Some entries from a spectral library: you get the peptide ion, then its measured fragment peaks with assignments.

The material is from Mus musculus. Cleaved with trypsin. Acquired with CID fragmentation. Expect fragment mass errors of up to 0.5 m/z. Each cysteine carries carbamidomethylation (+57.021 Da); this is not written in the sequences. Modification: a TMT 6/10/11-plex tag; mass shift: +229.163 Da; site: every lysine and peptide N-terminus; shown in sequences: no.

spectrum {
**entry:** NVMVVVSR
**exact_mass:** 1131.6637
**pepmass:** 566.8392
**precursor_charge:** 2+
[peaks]
175.17,6
230.12,10
245.09,8 y2-NH3
262.11,3 y2
316.10,4 a1
326.07,2
337.11,2
344.12,27 b1
345.11,4
361.17,3 y3
376.16,3
386.70,5
415.24,9 a2
436.31,2
443.17,22 b2
452.34,2
460.13,6 y4
479.85,2
505.18,2
531.56,12
536.45,2
537.59,2
540.62,89
542.85,4
543.66,2
544.64,4
545.87,13
547.57,2
548.82,12
549.90,4
551.82,10
554.67,4
555.66,4
557.93,100 precursor-H2O 2+
559.26,11 y5
560.23,2 y5 13C
560.92,8
562.09,3
574.10,12 b3
597.68,3
645.12,3
673.14,38 b4
674.24,3 b4 13C
690.16,28 y6
691.19,3 y6 13C
700.06,2
704.57,2
744.25,2
772.34,53 b5
788.26,2
789.18,20 y7
790.12,4 y7 13C
871.26,32 b6
872.27,5 b6 13C
903.28,14
904.35,2
930.41,2
940.25,3 b7-H2O
958.43,22 b7
974.29,12
975.24,24
976.32,17
977.29,20
978.33,19
}
Probability: 0.99